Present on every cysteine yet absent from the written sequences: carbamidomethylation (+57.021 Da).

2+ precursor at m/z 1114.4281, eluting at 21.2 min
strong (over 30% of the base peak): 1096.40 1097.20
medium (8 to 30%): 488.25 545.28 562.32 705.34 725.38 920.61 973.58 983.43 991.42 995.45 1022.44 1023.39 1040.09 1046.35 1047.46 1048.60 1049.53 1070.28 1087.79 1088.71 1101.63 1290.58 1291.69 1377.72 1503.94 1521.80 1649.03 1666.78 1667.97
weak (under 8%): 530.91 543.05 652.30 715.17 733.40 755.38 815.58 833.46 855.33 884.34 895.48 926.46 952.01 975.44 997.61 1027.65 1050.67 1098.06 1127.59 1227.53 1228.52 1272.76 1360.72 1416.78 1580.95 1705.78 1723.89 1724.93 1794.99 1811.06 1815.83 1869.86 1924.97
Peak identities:
488.25: b7-H2O+
545.28: b8-H2O+
562.32: y9+
725.38: y10+
833.46: b12-H2O+
920.61: b13-H2O+
926.46: y13+
983.43: y14+
1070.28: y15+
1101.63: b14+
1127.59: y16+
1227.53: b16-H2O+
1272.76: y17-H2O+
1290.58: y17+
1291.69: y17+ 13C
1377.72: y18+
1416.78: b19+
1521.80: y20+
1666.78: b21+
1667.97: b21+ 13C
1705.78: b22-H2O+
1723.89: b22+
1724.93: b22+ 13C
1811.06: b23+
Proposed peptides:
1. GGGGGGYGSGGSSYGSGGGSYGSGGGGGGG (highly likely)
Modifications: none
Molecular formula: C87H122N30O40
Calculated monoisotopic mass: 2226.8435 Da
Precursor error: -0.8 ppm
Matched intensity: 36%
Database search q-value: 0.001
Organism: Homo sapiens

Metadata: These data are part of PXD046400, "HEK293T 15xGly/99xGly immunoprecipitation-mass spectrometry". Source organism: Homo sapiens. Experimental condition: strain: HEK293T; material: cells; extract: anti-HA immunoprecipitate. Digested with trypsin. Which instrument and fragmentation? LTQ Orbitrap Elite and CID. Fragment m/z values are accurate only to about 0.5.